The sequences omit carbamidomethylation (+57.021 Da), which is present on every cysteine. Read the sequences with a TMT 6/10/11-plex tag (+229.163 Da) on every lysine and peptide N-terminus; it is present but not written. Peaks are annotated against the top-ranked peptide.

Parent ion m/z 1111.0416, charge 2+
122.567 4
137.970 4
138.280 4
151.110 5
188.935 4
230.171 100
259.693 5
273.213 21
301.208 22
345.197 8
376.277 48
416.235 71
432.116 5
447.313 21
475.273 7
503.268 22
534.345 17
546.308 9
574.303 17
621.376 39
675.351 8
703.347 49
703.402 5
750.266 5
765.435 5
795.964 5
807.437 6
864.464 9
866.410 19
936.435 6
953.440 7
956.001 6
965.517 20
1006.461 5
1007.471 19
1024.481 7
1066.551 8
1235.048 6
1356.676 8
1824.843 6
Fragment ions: 230.17 is cleaved tag | 273.21 is a1 | 301.21 is b1 | 376.28 is y1 | 416.24 is b2 | 447.31 is y2 | 475.27 is a3 | 503.27 is b3 | 534.35 is y3 | 546.31 is a4 | 574.30 is b4 | 621.38 is y4 | 675.35 is a5 | 703.35 is b5 | 807.44 is y6 | 864.46 is y7 | 866.41 is b6 | 953.44 is b7 | 965.52 is y8 | 1006.46 is b8-18 | 1024.48 is b8 | 1066.55 is y9
Best hit: ADSAEYSAMTTGGQ[Deamidated]SSAK [0.95]
Modified residues: deamidation on Q14
Backbone bonds with an ion: 16 of 17
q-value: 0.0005
Source protein: Myosin-binding protein C, slow-type (Mybpc1, A0A571BEN1)
Taxon: Mus musculus
Order not shown by the fragments: G13-Q14

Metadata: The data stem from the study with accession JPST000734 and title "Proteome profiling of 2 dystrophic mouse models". Taxon: Mus musculus. Recorded for this sample: strain: C57BL/6 background; material: tibialis anterior muscle; health: mixed: healthy and Duchenne muscular dystrophy models; multiplexed genotypes: wild type, mdx, mdx52 (3 mice each); fraction: IEF fraction 22. The digesting enzyme was trypsin. Fragmentation: HCD; instrument: Q Exactive.